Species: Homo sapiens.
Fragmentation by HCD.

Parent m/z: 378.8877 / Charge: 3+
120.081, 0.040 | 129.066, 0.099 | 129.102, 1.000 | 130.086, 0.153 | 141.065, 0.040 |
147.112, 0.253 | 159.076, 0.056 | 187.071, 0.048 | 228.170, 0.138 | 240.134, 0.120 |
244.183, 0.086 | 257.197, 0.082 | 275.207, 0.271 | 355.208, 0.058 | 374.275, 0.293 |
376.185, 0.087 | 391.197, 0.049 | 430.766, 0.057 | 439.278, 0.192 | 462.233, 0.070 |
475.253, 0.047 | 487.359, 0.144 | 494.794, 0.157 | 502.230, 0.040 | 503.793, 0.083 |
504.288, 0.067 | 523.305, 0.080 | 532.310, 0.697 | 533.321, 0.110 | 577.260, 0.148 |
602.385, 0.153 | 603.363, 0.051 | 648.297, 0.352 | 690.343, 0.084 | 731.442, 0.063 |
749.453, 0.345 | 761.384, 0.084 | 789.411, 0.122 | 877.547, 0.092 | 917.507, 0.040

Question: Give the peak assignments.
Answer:
y1 +K	147.112
y2 +K	275.207
y3 +V	374.275
y4 +I	487.359
y4²⁺	244.183
y5 +D	602.385
y6 +F	749.453
y7 +K	877.547
y7²⁺	439.278
y9²⁺ +GE	532.310
y9³⁺	355.208
b2 +AG	129.066
b6	648.297
b7 +I	761.384
y1-H2O	129.102
y1-NH3	130.086
y2-H2O	257.197
y6-H2O	731.442
y7-NH3²⁺	430.766
y8-H2O²⁺	494.794
y9-H2O²⁺	523.305
internal GE-CO	159.076
internal GE	187.071
internal VK	228.170
internal FDI	376.185
internal KFD	391.197
internal GEKF	462.233
internal FDIV	475.253
Imm-F	120.081

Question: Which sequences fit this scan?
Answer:
1) AGEKFDIVKK (firm)